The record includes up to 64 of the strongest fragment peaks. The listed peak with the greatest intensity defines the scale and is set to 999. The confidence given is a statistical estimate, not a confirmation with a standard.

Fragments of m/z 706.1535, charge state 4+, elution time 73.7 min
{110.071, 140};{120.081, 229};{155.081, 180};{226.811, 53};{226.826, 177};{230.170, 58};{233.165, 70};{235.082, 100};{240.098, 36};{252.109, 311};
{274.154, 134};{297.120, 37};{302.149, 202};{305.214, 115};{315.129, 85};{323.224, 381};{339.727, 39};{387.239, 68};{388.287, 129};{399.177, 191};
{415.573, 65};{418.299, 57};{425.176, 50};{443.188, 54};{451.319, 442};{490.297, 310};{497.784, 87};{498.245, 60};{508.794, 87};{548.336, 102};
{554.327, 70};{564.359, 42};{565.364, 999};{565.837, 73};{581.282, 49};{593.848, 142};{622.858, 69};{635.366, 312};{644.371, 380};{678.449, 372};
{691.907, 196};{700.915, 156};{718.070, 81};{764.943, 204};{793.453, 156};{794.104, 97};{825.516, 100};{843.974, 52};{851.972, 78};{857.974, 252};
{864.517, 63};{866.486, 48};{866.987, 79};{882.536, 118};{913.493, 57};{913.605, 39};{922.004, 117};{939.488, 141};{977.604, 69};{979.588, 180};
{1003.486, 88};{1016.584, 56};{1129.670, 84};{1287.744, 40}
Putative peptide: (tmtpro)-NHFVTILGTIQGEQPGFINK(tmtpro) [99%]
Modifications: a TMTpro tag on the N-terminus and a TMTpro tag on K20
Elemental formula: C117[13C]14H207N29[15N]4O35
Monoisotopic mass: 2820.5783 Da
Explained intensity: 66%
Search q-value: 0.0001
Measured neutral mass: 2820.585 Da
Residues whose order the peaks leave open: N1-I6
Peak assignments:
| m/z | ion |
|---|---|
| 451.319 | y1 |
| 565.364 | y2 |
| 678.449 | y3 |
| 339.727 | y3++ |
| 825.516 | y4 |
| 882.536 | y5 |
| 979.588 | y6 |
| 490.297 | y6++ |
| 554.327 | y7++ |
| 1016.584 | b6 |
| 508.794 | b6++ |
| 1129.670 | b7 |
| 593.848 | b8++ |
| 1287.744 | b9 |
| 644.371 | b9++ |
| 700.915 | b10++ |
| 764.943 | b11++ |
| 793.453 | b12++ |
| 857.974 | b13++ |
| 922.004 | b14++ |
| 548.336 | y2-NH3 |
| 635.366 | b9-H2O++ |
| 691.907 | b10-H2O++ |
| 913.493 | b14-NH3++ |
| 155.081 | int(PG) |
| 297.120 | int(QGE-H2O) |
| 302.149 | int(PGF) |
| 315.129 | int(QGE) |
| 443.188 | int(QGEQ) |
| 110.071 | immonium H |
| 120.081 | immonium F |
| 305.214 | whole tag |

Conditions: Enzyme used for proteolysis: trypsin. Spectra were acquired on Orbitrap Fusion Lumos.